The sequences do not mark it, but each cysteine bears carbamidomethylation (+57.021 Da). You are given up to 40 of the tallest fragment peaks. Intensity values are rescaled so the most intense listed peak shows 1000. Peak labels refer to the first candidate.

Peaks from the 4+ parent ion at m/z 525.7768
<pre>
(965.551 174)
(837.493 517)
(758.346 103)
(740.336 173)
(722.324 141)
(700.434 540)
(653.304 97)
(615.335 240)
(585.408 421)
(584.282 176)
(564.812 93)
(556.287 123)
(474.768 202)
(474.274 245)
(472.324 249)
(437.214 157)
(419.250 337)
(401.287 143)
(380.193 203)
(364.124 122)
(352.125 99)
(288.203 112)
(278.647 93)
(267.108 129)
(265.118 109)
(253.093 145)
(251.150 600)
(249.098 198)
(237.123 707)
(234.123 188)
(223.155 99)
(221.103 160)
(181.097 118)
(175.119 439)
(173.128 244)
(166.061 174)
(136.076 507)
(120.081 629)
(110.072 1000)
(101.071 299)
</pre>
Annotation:
* 175.119 = y(1) +R
* 288.203 = y(2) +L
* 401.287 = y(3) +L
* 472.324 = y(4) +A
* 585.408 = y(5) +L
* 700.434 = y(6) +D
* 837.493 = y(7) +H
* 419.250 = y(7)++
* 965.551 = y(8) +Q
* 564.812 = y(9)++ +Y
* 615.335 = y(10)++ +T
* 251.150 = b(2) +LH
* 380.193 = b(3) +E
* 437.214 = b(4) +G
* 584.282 = b(5) +F
* 758.346 = b(7) +SS
* 474.274 = y(8)-H2O++
* 474.768 = y(8)-NH3++
* 653.304 = b(6)-H2O
* 740.336 = b(7)-H2O
* 223.155 = a(2)
* 556.287 = a(5)
* 237.123 = TY-CO internal
* 249.098 = HE-H2O internal
* 253.093 = HD internal
* 265.118 = TY internal
* 267.108 = HE internal
* 101.071 = immonium Q
* 110.072 = immonium H
* 120.081 = immonium F
* 136.076 = immonium Y
Top candidate: LHEGFSSITYQHDLALLR
Est. probability: 99%
Alternatives: n/a
Modifications: none; Formula: C95H146N26O28; Calculated monoisotopic mass: 2099.0800 Da; Matched intensity: 87%; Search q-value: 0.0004; Protein's organism: Mus musculus; Measured neutral mass: 2099.078 Da; Residues the ladder does not order: L1-H2

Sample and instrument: The sample derives from Mus musculus. Sample details: strain: CD1; material: plasma; extract: heparin-bound fraction; health: normal pancreas. Digested with trypsin. Run on Q Exactive.